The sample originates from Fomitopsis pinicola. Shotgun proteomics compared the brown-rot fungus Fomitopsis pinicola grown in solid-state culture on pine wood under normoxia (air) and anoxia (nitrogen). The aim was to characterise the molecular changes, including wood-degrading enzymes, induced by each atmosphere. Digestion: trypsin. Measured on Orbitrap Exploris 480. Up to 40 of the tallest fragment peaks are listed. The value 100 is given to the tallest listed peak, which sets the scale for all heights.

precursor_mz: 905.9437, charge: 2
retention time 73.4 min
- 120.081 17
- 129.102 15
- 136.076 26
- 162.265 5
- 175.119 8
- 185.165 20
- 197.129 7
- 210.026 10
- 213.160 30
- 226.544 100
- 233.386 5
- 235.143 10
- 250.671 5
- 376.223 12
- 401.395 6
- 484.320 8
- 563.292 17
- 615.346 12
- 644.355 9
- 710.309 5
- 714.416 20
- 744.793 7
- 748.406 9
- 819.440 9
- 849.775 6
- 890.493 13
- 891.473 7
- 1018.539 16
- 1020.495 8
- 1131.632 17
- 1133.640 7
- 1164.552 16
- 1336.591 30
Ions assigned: F immonium 120.081, Y immonium 136.076, y1+ 175.119, a2+ 185.165, b2+ 213.160, b3+ 376.223, y4+ 484.320, y5+ 644.355, y8+ 1020.495, y10+ 1164.552, y12+ 1336.591
Ranking:
  VIYVGDGSNDFC[Carbamidomethyl]PVLR 99%
Molecular formula: C80H123N21O25S
Calculated monoisotopic mass: 1809.8720 Da
Precursor mass error: +0.5 ppm
Share of listed intensity explained: 37%